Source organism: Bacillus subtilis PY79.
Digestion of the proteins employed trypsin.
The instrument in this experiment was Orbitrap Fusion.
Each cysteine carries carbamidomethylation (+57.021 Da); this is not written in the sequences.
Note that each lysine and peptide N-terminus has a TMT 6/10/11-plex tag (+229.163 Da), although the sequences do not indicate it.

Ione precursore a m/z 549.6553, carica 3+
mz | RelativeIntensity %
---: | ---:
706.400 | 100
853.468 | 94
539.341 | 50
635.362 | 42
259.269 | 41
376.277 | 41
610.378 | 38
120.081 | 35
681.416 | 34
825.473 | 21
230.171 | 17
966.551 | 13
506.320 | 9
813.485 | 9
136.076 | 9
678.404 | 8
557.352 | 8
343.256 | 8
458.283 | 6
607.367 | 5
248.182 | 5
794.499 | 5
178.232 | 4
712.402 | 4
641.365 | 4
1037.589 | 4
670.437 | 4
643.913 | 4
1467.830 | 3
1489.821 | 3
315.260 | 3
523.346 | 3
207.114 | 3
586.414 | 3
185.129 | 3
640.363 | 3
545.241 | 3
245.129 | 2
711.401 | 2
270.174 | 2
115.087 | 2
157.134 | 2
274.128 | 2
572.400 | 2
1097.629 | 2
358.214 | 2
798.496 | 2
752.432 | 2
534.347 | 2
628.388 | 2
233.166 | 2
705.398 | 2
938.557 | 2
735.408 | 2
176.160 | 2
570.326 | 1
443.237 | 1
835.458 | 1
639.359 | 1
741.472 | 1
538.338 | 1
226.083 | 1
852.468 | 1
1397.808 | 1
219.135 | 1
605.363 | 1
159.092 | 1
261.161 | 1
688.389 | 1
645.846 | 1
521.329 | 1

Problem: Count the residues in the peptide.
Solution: A total of 10 residues.

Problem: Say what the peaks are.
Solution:
- 376.277: y1 +K
- 539.341: y2 +Y
- 270.174: y2^2
- 610.378: y3 +A
- 681.416: y4 +A
- 794.499: y5 +L
- 343.256: b1 +L
- 506.320: b2 +Y
- 635.362: b3 +E
- 706.400: b4 +A
- 853.468: b5 +F
- 966.551: b6 +L
- 1037.589: b7 +A
- 521.329: y2-H2O
- 688.389: b4-H2O
- 835.458: b5-H2O
- 315.260: a1
- 607.367: a3
- 678.404: a4
- 825.473: a5
- 938.557: a6
- 157.134: LA-CO internal
- 185.129: LA internal
- 233.166: FL-CO internal
- 261.161: FL internal
- 120.081: imm. F
- 136.076: imm. Y
- 230.171: cleaved tag

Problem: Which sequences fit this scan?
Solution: LYEAFLAAYK - confident, 99%

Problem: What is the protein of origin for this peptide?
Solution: FMN-dependent NADH:quinone oxidoreductase 1 (azoR1, O35022), residues 22 to 31.